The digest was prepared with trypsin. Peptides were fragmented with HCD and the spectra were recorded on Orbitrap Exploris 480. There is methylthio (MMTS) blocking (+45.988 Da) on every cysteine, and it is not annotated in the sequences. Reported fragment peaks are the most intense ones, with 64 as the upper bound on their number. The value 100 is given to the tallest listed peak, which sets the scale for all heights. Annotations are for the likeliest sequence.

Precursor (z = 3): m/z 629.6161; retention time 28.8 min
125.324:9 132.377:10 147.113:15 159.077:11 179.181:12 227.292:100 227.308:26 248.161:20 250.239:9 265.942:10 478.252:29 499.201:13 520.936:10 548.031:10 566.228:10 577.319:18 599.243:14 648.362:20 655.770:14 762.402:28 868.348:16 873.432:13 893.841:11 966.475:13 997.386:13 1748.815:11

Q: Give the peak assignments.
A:
- 147.113: y1 +K
- 248.161: y2 +T
- 478.252: y4 +TE
- 577.319: y5 +V
- 648.362: y6 +A
- 762.402: y7 +N
- 159.077: b2 +AS
- 599.243: b6
- 868.348: b9 +PDG
- 997.386: b10 +E
- 499.201: b10(2+)
- 655.770: b13(2+) +QNA
- 873.432: y8-17

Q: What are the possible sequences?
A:
#1 ASESHSPDGEQNAVTETK, probability 99%

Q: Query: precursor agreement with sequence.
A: Calc. m/z 629.6169, error -1.3 ppm.

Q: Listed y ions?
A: y1, y2, y4, y5, y6 and y7.